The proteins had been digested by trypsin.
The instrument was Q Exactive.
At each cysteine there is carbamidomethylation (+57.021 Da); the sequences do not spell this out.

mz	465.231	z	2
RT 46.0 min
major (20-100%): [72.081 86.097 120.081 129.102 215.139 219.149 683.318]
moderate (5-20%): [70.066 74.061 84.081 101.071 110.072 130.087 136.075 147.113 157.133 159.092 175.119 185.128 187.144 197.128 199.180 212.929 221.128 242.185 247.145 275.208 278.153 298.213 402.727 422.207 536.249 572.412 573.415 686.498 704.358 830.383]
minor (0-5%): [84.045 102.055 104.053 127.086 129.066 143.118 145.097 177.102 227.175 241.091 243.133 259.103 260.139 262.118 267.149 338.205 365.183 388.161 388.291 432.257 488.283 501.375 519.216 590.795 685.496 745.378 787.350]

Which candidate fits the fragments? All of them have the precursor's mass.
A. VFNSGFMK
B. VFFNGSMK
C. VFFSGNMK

Option B: VFFNGSMK. Matching b and y ions: 5 for A, 8 for B and 6 for C.

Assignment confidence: confident, 99%
Ions assigned:
72.081,imm V
84.081,imm K-NH3
104.053,imm M
120.081,imm F
129.102,y1-H2O
130.087,y1-NH3
147.113,y1
219.149,a2
241.091,internal NGS-H2O
247.145,b2
259.103,internal NGS
262.118,internal FN
278.153,y2
365.183,y3
422.207,y4
536.249,y5
683.318,y6
830.383,y7
Likely interfering peptide: EIIALLKK [z=2] - b2 243.133, y2 275.208, y3 388.291, y4 501.375, y5 572.412, y6 685.496